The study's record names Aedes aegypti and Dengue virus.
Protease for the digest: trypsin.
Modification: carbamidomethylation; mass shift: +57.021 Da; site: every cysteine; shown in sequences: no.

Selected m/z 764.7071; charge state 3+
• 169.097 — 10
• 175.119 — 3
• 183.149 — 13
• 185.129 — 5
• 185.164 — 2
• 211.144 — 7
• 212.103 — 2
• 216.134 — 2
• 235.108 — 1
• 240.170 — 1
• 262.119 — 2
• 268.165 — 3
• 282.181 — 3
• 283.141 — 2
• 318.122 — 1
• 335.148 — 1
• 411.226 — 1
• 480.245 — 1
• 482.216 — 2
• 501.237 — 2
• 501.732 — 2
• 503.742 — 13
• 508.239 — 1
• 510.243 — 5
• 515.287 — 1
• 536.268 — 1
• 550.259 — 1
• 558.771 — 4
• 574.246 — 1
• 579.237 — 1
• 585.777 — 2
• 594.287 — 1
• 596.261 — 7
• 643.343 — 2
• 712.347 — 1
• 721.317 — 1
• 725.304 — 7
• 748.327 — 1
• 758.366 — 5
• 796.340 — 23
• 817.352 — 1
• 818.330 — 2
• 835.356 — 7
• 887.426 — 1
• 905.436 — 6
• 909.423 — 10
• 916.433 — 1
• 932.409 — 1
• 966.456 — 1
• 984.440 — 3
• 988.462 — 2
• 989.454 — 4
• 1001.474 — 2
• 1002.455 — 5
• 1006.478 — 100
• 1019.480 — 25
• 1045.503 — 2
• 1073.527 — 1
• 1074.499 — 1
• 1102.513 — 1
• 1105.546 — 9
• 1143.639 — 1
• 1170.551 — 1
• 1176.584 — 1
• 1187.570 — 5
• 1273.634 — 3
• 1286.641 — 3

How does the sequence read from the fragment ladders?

The precursor ion (m/z 764.7071, charge 3+) has a neutral mass of 2291.099 Da.

y ladder, starting at 19.018 for water plus a proton, read from the C-terminus:
y1 175.119: +156.101 = R
y2 335.148: +160.029 = C(+57.02)
y3 482.216: +147.068 = F
y4 596.261: +114.045 = N
y5 725.304: +129.043 = E
y6 796.340: +71.036 = A
y7 909.423: +113.083 = L/I
y8 1006.478: +97.055 = P
y9 1105.546: +99.068 = V
y10 1176.584: +71.038 = A
y11 1273.634: +97.050 = P
Last y -> MH+ (whole peptide): 1018.47 = a gap of unknown composition

b ions: N-terminus first, starting mass one proton (1.007):
b2 185.129: +184.122 = a gap, perhaps A + L/I
b ion 515.287: +330.158 = a gap of unknown composition
b ion 643.343: +128.056 = Q
b ion 758.366: +115.023 = D
b ion 905.436: +147.070 = F
b ion 1019.480: +114.044 = N
b ion 1187.570: +168.090 = a gap, perhaps A + P
b ion 1286.641: +99.071 = V

That gives [184.122 Da][330.158 Da]QDFNPAVPLAENFCR; these steps do not settle the rest. Leu and Ile weigh the same, so both are written L.

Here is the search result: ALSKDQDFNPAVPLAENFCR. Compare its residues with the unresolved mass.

Gap 184.122 -> AL (184.121)
Gap 330.158 -> SKD (330.154)
Total: 2291.100 Da calculated, 2291.099 Da from the precursor.

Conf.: secure
Fragment annotation:
- y1 +R, 175.119
- y2 +C, 335.148
- y3 +F, 482.216
- y4 +N, 596.261
- y5 +E, 725.304
- y6 +A, 796.340
- y7 +L, 909.423
- y8 +P, 1006.478
- y8^2+, 503.742
- y9 +V, 1105.546
- y10 +A, 1176.584
- y11 +P, 1273.634
- b2 +AL, 185.129
- b5 +SKD, 515.287
- b6 +Q, 643.343
- b7 +D, 758.366
- b8 +F, 905.436
- b9 +N, 1019.480
- b9^2+, 510.243
- b10^2+ +P, 558.771
- b11 +A, 1187.570
- b11^2+, 594.287
- b12 +V, 1286.641
- y2-NH3, 318.122
- y4-NH3, 579.237
- y8-H2O, 988.462
- y8-NH3, 989.454
- b8-H2O, 887.426
- b9-H2O, 1001.474
- b9-NH3, 1002.455
- b9-H2O^2+, 501.237
- b9-NH3^2+, 501.732
- b10-NH3^2+, 550.259
- b11-NH3, 1170.551
- b11-NH3^2+, 585.777
- internal PA, 169.097
- internal PL-CO, 183.149
- internal PL, 211.144
- internal NP, 212.103
- internal SK, 216.134
- internal FN, 262.119
- internal PAV, 268.165
- internal PLA, 282.181
- internal NPA, 283.141
- internal PLAE, 411.226